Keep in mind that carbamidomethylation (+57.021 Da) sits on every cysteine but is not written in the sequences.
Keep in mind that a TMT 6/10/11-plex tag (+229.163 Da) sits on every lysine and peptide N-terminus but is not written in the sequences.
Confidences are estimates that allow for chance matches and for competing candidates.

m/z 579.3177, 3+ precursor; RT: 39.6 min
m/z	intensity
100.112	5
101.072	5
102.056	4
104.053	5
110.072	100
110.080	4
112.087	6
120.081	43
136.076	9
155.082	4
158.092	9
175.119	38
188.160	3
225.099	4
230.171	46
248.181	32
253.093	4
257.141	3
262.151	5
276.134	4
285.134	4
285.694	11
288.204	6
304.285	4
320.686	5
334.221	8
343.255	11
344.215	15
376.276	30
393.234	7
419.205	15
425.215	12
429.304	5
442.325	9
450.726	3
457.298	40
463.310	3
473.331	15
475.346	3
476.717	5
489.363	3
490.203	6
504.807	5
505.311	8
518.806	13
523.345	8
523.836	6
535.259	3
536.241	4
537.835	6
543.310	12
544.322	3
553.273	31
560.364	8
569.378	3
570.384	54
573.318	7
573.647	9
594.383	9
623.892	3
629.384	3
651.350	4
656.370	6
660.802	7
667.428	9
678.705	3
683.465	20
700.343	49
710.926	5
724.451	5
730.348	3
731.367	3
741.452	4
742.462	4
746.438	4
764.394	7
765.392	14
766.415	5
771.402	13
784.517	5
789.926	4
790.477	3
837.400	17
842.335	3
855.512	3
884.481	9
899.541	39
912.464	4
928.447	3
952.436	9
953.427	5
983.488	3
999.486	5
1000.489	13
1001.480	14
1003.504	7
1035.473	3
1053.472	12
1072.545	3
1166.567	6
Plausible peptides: {"NILLTDHFQYSR": "99%"}
Modified residues: only the fixed ones; Error: +3.3 ppm; Explained intensity: 61%; Bond coverage: 11 of 11; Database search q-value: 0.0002; Stretches of unproven order: none
Assigned peaks:
175.12  y(1)
262.15  y(2)
425.22  y(3)
553.27  y(4)
700.34  y(5)
837.40  y(6)
419.21  y(6)²⁺
952.44  y(7)
476.72  y(7)²⁺
1053.47  y(8)
1166.57  y(9)
344.22  b(1)
457.30  b(2)
570.38  b(3)
683.47  b(4)
784.52  b(5)
899.54  b(6)
518.81  b(7)²⁺
656.37  b(9)²⁺
158.09  y(1)-NH3
535.26  y(4)-H2O
536.24  y(4)-NH3
1035.47  y(8)-H2O
429.30  a(2)
573.32  prec-H2O³⁺
573.65  prec-NH3³⁺
225.10  int. DH-CO
253.09  int. DH
257.14  int. HF-CO
276.13  int. FQ
285.13  int. HF
101.07  imm(Q)
110.07  imm(H)
112.09  imm(R-NH3)
120.08  imm(F)
136.08  imm(Y)
230.17  intact tag

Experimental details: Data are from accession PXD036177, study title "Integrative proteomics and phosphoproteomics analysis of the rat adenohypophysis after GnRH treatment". Organism(s): Rattus norvegicus. Conditions of this sample: material: adenohypophysis; multiplexed conditions: negative control and GnRH (gonadorelin) treated. The enzyme used for digestion was trypsin. The peptide ions were fragmented by HCD; the mass spectrometer was Q Exactive HF.